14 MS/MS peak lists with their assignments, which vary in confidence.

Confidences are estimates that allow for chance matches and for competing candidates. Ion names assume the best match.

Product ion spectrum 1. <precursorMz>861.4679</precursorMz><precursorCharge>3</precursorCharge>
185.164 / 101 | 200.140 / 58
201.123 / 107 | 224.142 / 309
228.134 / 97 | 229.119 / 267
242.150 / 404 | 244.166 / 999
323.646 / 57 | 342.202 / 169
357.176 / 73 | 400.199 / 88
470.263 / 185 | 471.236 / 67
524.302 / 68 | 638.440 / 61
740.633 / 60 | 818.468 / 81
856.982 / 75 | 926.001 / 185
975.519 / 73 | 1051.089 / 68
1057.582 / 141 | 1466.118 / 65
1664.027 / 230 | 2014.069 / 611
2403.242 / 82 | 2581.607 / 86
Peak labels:
ion	m/z
int QV-CO	200.140
a2	201.123
int QV	228.134
b2	229.119
int IQ	242.150
y2	244.166
b3	342.202
int DIQ	357.176
b4	470.263
y17^2	926.001
y18	2014.069
Proposed peptide: LDIQVYEPMPDGRVIIEGISLPK, 90%
Modified residues: none; Mass error: -0.3 ppm; Residues the ladder does not order: L1-D2, E7-L21, P22-K23

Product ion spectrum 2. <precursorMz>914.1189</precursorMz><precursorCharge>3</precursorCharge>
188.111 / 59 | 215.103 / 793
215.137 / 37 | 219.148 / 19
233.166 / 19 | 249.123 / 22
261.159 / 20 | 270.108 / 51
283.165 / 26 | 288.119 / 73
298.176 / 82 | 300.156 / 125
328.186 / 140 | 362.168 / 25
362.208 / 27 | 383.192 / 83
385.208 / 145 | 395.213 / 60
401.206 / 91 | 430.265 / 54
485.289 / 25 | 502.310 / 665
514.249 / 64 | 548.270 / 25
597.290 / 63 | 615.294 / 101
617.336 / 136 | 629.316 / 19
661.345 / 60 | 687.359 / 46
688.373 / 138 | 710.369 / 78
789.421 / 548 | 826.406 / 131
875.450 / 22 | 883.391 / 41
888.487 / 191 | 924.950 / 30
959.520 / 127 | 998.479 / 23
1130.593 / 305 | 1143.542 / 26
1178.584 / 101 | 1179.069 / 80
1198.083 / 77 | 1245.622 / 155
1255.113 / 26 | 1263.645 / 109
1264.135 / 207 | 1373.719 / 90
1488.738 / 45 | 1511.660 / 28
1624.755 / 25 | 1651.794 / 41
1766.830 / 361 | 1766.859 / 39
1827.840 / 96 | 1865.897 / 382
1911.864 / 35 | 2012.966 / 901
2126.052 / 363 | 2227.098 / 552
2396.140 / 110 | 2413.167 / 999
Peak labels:
ion	m/z
b2	215.103
int TL	215.137
int LF-CO	233.166
int LF	261.159
int GET-H2O	270.108
int GET	288.119
int LGE	300.156
b3	328.186
int TLF	362.208
b4	385.208
y7^2	395.213
y4	502.310
b5	514.249
b6-H2O	597.290
b6	615.294
y5	617.336
y13^2	687.359
y6	688.373
b7-H2O	710.369
y7	789.421
y15^2	826.406
b8	875.450
y8	888.487
y9	959.520
y18-NH3^2	998.479
y11	1130.593
y21^2	1178.584
y22-H2O^2	1198.083
y12	1245.622
y23-NH3^2	1255.113
y13	1373.719
y14	1488.738
y15	1651.794
y16	1766.830
y17	1865.897
y18	2012.966
y19	2126.052
y20	2227.098
y22-NH3	2396.140
y22	2413.167
Proposed peptide: DVLGETLFVDYDKDGNAVTADQRAK, 99%
Modified residues: none; Mass error: -0.1 ppm; Residues the ladder does not order: D1-V2, G15-N16, Q22-K25

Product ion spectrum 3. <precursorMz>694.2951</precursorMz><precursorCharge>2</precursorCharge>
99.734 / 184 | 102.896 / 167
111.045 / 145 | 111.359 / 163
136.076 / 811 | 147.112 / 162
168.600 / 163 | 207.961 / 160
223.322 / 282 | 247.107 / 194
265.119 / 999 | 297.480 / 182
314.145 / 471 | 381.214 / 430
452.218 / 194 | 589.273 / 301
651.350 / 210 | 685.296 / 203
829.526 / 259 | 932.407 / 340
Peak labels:
ion	m/z
Y immonium	136.076
y1	147.112
a2	265.119
y4	452.218
y5	589.273
precursor-H2O^2	685.296
y8	932.407
Proposed peptide: EYYDDIHSSMK, 90%
Modified residues: none; Mass error: -0.4 ppm; Residues the ladder does not order: E1-Y3, D4-I6, S8-M10

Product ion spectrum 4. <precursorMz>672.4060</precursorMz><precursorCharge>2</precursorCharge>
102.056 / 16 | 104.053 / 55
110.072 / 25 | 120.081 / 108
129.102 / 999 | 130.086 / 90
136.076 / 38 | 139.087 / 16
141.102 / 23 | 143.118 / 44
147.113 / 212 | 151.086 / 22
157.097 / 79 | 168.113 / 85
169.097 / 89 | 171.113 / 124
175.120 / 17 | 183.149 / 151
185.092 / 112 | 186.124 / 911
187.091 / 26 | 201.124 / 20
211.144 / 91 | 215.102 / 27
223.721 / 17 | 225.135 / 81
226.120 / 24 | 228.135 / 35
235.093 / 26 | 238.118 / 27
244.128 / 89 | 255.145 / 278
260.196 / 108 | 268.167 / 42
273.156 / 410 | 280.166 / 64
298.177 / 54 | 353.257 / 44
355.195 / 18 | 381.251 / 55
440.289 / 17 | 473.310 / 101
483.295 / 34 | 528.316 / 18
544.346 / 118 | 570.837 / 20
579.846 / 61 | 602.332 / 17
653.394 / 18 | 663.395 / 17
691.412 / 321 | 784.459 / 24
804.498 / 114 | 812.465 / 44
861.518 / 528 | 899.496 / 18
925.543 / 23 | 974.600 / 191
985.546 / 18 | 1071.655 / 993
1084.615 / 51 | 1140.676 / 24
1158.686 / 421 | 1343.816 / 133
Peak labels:
ion	m/z
F immonium	120.081
y1-H2O	129.102
y1-NH3	130.086
int LG-CO	143.118
y1	147.113
int GV	157.097
b2-H2O	168.113
b2-NH3	169.097
int LG	171.113
int PL-CO	183.149
int SP	185.092
b2	186.124
int PL	211.144
b3-H2O	255.145
y2	260.196
int PLG	268.167
b3	273.156
int SPL-H2O	280.166
int SPL	298.177
int SPLG	355.195
int PLGL	381.251
y5	473.310
b5	483.295
int PLGLF	528.316
y6	544.346
y12-H2O^2	570.837
y12^2	579.846
b7	653.394
precursor-H2O^2	663.395
y7	691.412
y8	804.498
y9	861.518
y10	974.600
b11	985.546
y11	1071.655
b12	1084.615
y12-H2O	1140.676
y12	1158.686
Proposed peptide: GKSPLGLFAGGVLK, 99%
Modified residues: none; Mass error: +0.1 ppm; Residues the ladder does not order: G1-K2

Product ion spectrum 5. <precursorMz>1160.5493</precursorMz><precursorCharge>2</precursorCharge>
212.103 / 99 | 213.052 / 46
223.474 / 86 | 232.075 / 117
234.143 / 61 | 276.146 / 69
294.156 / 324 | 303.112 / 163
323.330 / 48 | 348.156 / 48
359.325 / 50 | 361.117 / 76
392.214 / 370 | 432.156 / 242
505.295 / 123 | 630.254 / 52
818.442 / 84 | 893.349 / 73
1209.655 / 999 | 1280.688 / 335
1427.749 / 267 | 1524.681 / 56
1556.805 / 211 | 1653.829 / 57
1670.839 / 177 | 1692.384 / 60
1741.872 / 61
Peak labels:
ion	m/z
b2	232.075
y2	234.143
b3	303.112
int AEF	348.156
int C(cam)AE	361.117
y4	392.214
b4	432.156
y5	505.295
b8	893.349
y11	1209.655
y12	1280.688
y13	1427.749
y14	1556.805
y15-NH3	1653.829
y15	1670.839
y16	1741.872
Proposed peptide: AC(cam)AEFANEFAPEHLEVISASK, 99%
Modified residues: carbamidomethylation on C2; Mass error: -0.0 ppm; Residues the ladder does not order: A1-C2, P11-V16, S18-A19, S20-K21

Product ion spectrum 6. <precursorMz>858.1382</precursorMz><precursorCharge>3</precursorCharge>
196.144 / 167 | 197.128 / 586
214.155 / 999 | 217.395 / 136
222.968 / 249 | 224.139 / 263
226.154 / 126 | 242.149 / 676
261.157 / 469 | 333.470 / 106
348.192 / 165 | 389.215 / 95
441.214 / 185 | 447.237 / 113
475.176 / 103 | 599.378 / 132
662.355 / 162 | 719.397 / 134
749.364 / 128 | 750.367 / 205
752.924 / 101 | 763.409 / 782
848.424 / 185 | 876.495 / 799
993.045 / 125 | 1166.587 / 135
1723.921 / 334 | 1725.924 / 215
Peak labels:
ion	m/z
a2	214.155
b2-H2O	224.139
int PK	226.154
b2	242.149
y2	261.157
int LFS	348.192
b3	389.215
y3	447.237
y5	662.355
int PKDFNF	749.364
y6	763.409
y7	876.495
y14	1723.921
Proposed peptide: QLFSLFLPKDFNFVITSKWNK, 90%
Modified residues: none; Mass error: +1.5 ppm; Residues the ladder does not order: Q1-L2, S4-L7, P8-V14, S17-K18, N20-K21

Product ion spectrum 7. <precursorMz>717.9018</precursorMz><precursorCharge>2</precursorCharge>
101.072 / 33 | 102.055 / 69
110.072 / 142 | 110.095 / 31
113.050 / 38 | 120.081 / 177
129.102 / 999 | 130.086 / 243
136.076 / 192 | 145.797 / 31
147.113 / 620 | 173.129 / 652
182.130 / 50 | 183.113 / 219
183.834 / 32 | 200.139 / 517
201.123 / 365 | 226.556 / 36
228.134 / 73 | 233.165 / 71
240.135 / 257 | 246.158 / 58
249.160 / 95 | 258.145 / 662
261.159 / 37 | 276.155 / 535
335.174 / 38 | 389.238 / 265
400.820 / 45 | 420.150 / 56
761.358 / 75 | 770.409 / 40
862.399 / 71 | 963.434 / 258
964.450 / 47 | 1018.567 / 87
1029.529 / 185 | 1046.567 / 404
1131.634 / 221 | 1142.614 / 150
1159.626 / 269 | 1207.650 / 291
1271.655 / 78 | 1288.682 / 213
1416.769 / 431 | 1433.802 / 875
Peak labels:
ion	m/z
a1	101.072
E immonium	102.055
y1-H2O	129.102
y1-NH3	130.086
Y immonium	136.076
y1	147.113
a2	200.139
b2	228.134
y2-H2O	258.145
y2	276.155
y3	389.238
b7	770.409
a9	1018.567
b9-NH3	1029.529
b9	1046.567
b10-NH3	1142.614
b10	1159.626
y10	1207.650
b11-NH3	1271.655
b11	1288.682
Proposed peptide: QVSALRDYLIEK, 90%
Modified residues: none; Mass error: +0.8 ppm; Residues the ladder does not order: Q1-V2, S3-D7, Y8-L9

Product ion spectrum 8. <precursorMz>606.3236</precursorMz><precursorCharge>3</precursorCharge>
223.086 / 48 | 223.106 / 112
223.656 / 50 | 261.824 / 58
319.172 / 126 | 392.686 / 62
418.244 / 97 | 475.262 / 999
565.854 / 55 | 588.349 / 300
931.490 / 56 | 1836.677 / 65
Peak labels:
ion	m/z
y3	319.172
y4	418.244
y5	475.262
y6	588.349
Proposed peptide: GGIGDVINGADLFIGVSGR, 60%

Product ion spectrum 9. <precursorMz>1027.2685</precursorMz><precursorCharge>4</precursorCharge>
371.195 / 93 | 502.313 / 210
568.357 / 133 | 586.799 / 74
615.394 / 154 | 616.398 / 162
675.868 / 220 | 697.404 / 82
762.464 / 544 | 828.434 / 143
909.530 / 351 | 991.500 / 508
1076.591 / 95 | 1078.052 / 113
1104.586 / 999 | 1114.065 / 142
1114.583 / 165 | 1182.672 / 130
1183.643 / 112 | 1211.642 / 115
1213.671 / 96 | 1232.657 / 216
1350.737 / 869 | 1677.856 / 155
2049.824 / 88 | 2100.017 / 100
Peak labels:
ion	m/z
int LQE	371.195
y4	502.313
b5	568.357
y5	615.394
y11^2	675.868
b6	697.404
y6	762.464
b7	828.434
y7	909.530
b8	991.500
a9	1076.591
y18^2	1078.052
b9	1104.586
b10	1232.657
y11	1350.737
y14	1677.856
Proposed peptide: LANRIEMYLQESGFEVAFSKDPTEPASWFFIQARK, 90%
Modified residues: none; Mass error: +1.0 ppm; Residues the ladder does not order: L1-I5, E11-A17, F18-D21, P22-E24, P25-W28, Q32-K35

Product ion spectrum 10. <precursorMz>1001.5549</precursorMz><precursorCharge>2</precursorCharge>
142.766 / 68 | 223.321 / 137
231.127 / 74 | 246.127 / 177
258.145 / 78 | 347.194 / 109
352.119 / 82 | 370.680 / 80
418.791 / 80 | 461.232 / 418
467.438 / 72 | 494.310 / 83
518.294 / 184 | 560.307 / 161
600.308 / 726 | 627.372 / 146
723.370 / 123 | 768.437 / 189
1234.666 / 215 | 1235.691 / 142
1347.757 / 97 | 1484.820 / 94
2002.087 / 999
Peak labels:
ion	m/z
y2-H2O	258.145
y3	347.194
y4	461.232
b4	518.294
y5	560.307
y6	723.370
b6	768.437
y11	1234.666
y12	1347.757
y13	1484.820
Proposed peptide: LFKEHLGIDLIYVNAEK, 90%
Modified residues: none; Mass error: +0.9 ppm; Residues the ladder does not order: L1-E4, G7-I11, A15-K17

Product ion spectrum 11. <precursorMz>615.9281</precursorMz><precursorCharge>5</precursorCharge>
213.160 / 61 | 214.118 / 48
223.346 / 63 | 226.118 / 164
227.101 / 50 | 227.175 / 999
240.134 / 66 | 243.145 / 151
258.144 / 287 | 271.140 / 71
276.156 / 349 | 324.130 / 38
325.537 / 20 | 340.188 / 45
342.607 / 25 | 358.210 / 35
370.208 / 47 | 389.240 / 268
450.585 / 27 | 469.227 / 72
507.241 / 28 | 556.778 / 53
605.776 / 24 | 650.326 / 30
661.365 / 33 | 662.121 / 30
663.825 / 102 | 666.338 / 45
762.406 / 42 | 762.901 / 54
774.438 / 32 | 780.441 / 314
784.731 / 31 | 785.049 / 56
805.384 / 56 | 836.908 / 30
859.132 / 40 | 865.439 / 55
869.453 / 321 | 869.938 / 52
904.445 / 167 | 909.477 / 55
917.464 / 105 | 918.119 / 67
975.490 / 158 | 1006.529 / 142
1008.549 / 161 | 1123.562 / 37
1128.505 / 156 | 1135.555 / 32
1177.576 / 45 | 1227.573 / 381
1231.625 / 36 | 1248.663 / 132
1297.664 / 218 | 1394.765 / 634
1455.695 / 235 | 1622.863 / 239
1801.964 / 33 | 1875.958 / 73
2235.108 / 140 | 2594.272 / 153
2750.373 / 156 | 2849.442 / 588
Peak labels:
ion	m/z
int IV	213.160
int VN	214.118
int EP	227.101
b2	227.175
int NK	243.145
y2-H2O	258.144
int GVN	271.140
y2	276.156
int DAH	324.130
int PEI	340.188
int VGVN	370.208
y3	389.240
int PEIE	469.227
y13^2	762.406
y13^2 M+1	762.901
y22^3	865.439
y15^2	869.453
y24^3	917.464
y21-H2O^2	1231.625
y12	1394.765
y14	1622.863
y22	2594.272
y24	2750.373
y25	2849.442
Proposed peptide: IIVGVNKYQDAHDVEPALNRIDPEIEK, 90%
Modified residues: none; Mass error: +0.1 ppm; Residues the ladder does not order: G4-V5, N6-H12, P16-E24, E26-K27

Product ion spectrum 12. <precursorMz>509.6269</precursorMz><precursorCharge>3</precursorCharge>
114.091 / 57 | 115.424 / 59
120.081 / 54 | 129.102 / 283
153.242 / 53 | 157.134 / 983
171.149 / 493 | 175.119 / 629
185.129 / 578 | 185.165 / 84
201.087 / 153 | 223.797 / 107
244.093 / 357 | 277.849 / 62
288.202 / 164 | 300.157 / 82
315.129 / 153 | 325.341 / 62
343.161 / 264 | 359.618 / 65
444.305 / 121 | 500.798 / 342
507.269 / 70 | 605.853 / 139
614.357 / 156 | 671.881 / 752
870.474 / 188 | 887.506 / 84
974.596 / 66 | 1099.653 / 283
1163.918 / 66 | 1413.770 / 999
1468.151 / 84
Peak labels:
ion	m/z
a2	157.134
y1	175.119
b2	185.129
int DQ	244.093
b3	300.157
int ADQ	315.129
int DQV	343.161
y3	444.305
y8^2	500.798
y10-NH3^2	605.853
y10^2	614.357
y11^2	671.881
y7-NH3	870.474
y7	887.506
y9	1099.653
y12	1413.770
Proposed peptide: LADQVILQSDLRR, 99%
Modified residues: none; Mass error: +0.8 ppm; Residues the ladder does not order: L7-D10, L11-R12

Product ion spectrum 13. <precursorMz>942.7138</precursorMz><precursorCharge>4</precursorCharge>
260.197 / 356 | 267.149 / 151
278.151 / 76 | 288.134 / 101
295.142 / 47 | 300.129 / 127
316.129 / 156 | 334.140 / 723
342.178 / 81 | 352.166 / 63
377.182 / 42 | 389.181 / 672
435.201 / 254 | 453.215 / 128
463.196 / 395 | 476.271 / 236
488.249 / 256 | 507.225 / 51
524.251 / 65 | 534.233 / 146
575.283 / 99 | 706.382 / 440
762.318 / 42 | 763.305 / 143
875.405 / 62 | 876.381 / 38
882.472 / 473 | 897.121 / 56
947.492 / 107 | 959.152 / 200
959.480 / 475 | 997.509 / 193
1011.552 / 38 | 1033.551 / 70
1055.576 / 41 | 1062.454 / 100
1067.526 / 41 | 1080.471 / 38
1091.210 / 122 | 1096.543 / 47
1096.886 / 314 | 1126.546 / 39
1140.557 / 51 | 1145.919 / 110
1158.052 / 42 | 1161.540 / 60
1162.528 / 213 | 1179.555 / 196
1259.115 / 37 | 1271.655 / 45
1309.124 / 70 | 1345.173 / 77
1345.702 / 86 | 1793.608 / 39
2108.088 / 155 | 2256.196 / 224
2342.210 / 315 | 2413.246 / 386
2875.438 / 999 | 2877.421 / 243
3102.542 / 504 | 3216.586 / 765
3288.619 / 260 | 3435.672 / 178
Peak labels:
ion	m/z
y2	260.197
int FF-CO	267.149
int FF	295.142
int ANN	300.129
b3-H2O	316.129
b3	334.140
int NNI	342.178
int GFF	352.166
b4-H2O	463.196
y4	476.271
b5-H2O	534.233
b7-H2O	762.318
b7-NH3	763.305
b8-H2O	875.405
b8-NH3	876.381
y16^2	882.472
y24^3	897.121
y26^3	959.152
y26^3 M+1	959.480
y9	1033.551
b10-NH3	1062.454
y30^3	1096.543
y23^2	1271.655
y24^2	1345.173
y19	2108.088
y21	2342.210
y22	2413.246
y26	2875.438
y28	3102.542
y29	3216.586
Proposed peptide: EGFFANNIGEFEASFSKEPRPHVGSPEFAISELK, 90%
Modified residues: none; Mass error: -0.2 ppm; Residues the ladder does not order: E1-F3, N7-I8, G9-E10, S14-F15, S16-E18, P19-S25, P26-I30, S31-E32, L33-K34

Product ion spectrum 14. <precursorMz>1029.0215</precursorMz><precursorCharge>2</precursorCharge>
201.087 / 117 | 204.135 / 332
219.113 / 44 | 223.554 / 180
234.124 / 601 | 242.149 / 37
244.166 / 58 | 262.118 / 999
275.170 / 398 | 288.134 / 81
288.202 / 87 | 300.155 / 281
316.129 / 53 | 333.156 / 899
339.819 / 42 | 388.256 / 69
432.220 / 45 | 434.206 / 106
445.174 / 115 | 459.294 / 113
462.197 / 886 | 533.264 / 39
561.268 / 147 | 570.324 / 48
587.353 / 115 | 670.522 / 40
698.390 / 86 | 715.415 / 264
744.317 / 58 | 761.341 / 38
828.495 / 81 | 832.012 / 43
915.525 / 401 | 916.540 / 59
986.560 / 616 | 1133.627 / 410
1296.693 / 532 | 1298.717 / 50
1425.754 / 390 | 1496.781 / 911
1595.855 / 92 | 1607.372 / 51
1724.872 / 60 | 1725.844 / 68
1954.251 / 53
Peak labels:
ion	m/z
int AE	201.087
y2	204.135
int FA	219.113
a2	234.124
int IQ	242.149
b2	262.118
y3	275.170
int AEV	300.155
b3-NH3	316.129
b3	333.156
y4	388.256
a4	434.206
b4-NH3	445.174
y5	459.294
b4	462.197
b5	561.268
y6-NH3	570.324
y6	587.353
y7-NH3	698.390
y7	715.415
b7-NH3	744.317
b7	761.341
y8	828.495
y9	915.525
y10	986.560
y11	1133.627
y12	1296.693
y13	1425.754
y14	1496.781
y15	1595.855
y16	1724.872
Proposed peptide: NFAEVAEYFASIQQALAGK, 99%
Modified residues: none; Mass error: +0.9 ppm; Residues the ladder does not order: N1-F2, G18-K19

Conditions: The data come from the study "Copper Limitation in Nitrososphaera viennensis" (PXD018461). This one is from Nitrososphaera viennensis EN76. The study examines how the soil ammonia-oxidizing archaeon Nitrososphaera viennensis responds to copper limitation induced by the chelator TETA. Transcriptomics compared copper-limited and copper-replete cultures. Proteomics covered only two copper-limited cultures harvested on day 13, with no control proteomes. Digestion protease: trypsin. Instrument: Q Exactive Plus. Charge deconvolution was applied to those fragments whose charge was readable.